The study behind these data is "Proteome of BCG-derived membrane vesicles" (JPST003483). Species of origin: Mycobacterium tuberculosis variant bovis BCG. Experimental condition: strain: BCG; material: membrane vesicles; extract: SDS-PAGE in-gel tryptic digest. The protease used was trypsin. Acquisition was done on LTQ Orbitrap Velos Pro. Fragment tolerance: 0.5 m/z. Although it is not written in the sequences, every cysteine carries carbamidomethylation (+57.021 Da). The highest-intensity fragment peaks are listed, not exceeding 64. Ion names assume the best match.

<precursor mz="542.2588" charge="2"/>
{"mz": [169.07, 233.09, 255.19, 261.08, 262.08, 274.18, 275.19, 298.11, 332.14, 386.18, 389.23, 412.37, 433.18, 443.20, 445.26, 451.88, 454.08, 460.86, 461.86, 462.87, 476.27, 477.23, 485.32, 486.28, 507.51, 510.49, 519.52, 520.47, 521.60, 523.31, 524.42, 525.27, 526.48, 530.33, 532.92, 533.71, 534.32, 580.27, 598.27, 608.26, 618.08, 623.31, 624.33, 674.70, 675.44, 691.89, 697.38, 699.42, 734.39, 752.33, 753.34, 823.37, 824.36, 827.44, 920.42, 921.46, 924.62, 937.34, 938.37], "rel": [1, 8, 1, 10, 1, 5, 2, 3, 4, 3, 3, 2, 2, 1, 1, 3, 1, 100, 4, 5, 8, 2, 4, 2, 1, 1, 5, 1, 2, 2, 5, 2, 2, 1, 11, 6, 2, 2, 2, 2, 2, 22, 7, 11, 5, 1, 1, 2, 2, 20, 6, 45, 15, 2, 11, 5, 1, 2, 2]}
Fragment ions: 389.23 -> y4, 476.27 -> y5 +S, 623.31 -> y6 +F, 823.37 -> y8 +AE, 920.42 -> y9 +P, 460.86 -> y9^2, 261.08 -> b2 +YP, 608.26 -> b5 +AEF, 937.34 -> b9, 233.09 -> a2, 433.18 -> a4, 752.33 -> y7 or b7, 532.92 -> precursor-18^2, 477.23 -> y5 13C, 624.33 -> y6 13C, 824.36 -> y8 13C, 921.46 -> y9 13C
First choice: YPAEFSGGQK, probability 99%
Mods: none | Precursor mass error: -0.2 ppm | Bonds covered: 6 of 9 | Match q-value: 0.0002 | Protein match: Oligopeptide transport ATP-binding protein OppD (oppD, P9WQJ5) | Protein positions: 496-505 | Observed mass: 1082.503 Da | Order not shown by the fragments: A3-E4, G7-Q9